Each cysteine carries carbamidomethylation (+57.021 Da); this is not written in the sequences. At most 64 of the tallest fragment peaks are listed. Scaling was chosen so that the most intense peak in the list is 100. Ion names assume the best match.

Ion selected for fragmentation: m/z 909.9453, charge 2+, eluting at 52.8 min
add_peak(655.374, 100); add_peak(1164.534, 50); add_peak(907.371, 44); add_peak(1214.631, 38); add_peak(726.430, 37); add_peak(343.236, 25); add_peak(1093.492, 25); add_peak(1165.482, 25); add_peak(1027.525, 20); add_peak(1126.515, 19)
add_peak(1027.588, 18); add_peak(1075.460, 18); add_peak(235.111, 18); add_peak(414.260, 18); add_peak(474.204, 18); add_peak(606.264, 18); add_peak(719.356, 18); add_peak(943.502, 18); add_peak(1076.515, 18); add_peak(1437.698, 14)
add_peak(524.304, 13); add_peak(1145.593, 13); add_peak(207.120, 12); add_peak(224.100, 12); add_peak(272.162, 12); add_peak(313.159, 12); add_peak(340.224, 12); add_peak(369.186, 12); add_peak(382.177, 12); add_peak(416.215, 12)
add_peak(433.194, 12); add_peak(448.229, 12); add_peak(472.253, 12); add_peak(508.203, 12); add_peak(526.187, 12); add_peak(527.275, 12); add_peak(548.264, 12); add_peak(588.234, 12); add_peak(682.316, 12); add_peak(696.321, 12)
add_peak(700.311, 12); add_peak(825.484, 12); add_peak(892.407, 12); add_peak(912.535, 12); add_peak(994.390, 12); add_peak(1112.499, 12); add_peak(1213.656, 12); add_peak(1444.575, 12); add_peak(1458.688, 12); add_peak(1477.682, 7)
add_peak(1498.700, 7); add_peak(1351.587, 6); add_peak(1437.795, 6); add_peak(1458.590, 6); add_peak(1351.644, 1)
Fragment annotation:
- 343.236: y3 +PVK
- 655.374: y7
- 825.484: y9 +VA
- 1027.525: y11 +DS
- 1437.698: y14 +SHW
- 719.356: y14(2+)
- 235.111: b2 +AY
- 382.177: b3 +F
- 606.264: b5 +SH
- 907.371: b7 +WD
- 994.390: b8 +S
- 1093.492: b9 +V
- 1164.534: b10 +A
- 1075.460: b9-18
Peptide call: AYFSHWDSVAPGSAPVK - near certain
PTMs: none
Formula: C85H119N21O24
Intensity explained: 41%
Cleavages seen: 9 of 16
Residues the ladder does not order: A1-Y2, S4-H5, P11-A14, P15-K17

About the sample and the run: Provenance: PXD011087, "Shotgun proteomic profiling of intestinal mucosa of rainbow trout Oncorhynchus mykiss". The origin of the sample is Oncorhynchus mykiss. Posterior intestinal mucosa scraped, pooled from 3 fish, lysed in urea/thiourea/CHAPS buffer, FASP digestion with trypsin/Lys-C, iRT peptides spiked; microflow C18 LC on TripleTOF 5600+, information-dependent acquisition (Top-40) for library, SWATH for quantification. Recorded for this sample: material: posterior intestinal mucosa; treatment: mock exposure (sterile tryptic soya broth); time: 3 days post exposure; extract: FASP tryptic digest. For digestion, trypsin was used. The mass spectrometer was TripleTOF 5600.